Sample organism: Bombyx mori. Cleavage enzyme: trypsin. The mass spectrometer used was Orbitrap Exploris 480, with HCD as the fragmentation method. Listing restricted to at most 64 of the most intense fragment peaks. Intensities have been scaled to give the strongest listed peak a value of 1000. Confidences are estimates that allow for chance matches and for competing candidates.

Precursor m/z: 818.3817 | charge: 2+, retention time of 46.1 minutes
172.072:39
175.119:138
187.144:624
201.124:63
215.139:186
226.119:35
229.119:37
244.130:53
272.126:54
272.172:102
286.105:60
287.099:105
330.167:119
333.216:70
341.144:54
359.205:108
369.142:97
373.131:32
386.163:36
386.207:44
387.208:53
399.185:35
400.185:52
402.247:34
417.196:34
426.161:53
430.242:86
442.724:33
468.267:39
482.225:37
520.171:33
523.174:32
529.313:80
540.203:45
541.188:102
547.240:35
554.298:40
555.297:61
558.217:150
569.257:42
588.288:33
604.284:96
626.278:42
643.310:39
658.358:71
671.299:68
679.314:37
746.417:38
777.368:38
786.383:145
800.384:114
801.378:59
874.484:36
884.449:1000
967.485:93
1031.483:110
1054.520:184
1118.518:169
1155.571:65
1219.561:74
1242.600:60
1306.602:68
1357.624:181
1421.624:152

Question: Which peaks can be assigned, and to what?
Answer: 884.45 = y8, 187.14 = a2, 215.14 = b2, 1054.52 = y10-CH4SO, 1357.62 = y13-CH4SO, 1118.52 = y10, 1421.62 = y13, 786.38 = precursor-CH4SO^2, 175.12 = y1, 330.17 = b3, 1031.48 = y9, 359.21 = y3, 272.17 = y2, 967.49 = y9-CH4SO, 430.24 = y4, 529.31 = y5, 1219.56 = y11, 658.36 = y6, 1306.60 = y12, 1155.57 = y11-CH4SO, 201.12 = int ID-CO, 1242.60 = y12-CH4SO, 229.12 = int ID, 399.19 = b4-H2O, 417.20 = b4, 442.72 = y8^2

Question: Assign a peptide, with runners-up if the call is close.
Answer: TIDSTSM[Oxidation]PEEVASPR (near certain, 99%)